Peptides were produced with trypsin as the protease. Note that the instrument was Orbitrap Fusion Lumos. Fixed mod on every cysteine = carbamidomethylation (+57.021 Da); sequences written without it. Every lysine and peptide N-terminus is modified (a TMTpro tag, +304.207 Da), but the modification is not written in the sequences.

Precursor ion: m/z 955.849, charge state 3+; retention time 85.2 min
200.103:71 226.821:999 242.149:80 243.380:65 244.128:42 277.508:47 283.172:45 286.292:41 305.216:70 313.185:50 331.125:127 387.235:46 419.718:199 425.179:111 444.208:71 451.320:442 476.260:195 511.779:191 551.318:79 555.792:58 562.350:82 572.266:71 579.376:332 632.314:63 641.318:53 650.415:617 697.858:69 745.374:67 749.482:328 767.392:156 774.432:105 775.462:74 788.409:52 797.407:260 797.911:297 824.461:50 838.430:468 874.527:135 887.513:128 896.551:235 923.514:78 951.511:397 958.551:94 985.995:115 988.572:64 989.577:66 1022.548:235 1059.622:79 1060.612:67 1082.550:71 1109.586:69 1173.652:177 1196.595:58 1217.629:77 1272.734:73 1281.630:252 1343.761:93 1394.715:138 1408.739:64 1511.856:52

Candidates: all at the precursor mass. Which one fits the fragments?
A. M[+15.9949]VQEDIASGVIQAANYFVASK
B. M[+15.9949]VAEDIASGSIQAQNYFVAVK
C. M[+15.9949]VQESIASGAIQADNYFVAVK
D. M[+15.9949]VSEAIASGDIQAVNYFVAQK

Selected: D, M[+15.9949]VSEAIASGDIQAVNYFVAQK.

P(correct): 99%
Peak identities:
- 451.32: y1
- 579.38: y2
- 650.42: y3
- 749.48: y4
- 896.55: y5
- 1059.62: y6
- 1173.65: y7
- 1272.73: y8
- 1343.76: y9
- 551.32: b2
- 767.39: b4
- 838.43: b5
- 951.51: b6
- 1022.55: b7
- 1109.59: b8
- 1281.63: b10
- 1394.72: b11
- 562.35: y2-NH3
- 774.43: b5-CH4SO
- 887.51: b6-CH4SO
- 958.55: b7-CH4SO
- 1217.63: b10-CH4SO
- 923.51: a6
- 200.10: internal-QA
- 242.15: internal-IQ
- 313.19: internal-IQA
- 331.13: internal-ASGD
- 425.18: internal-NYF
- 305.22: intact tag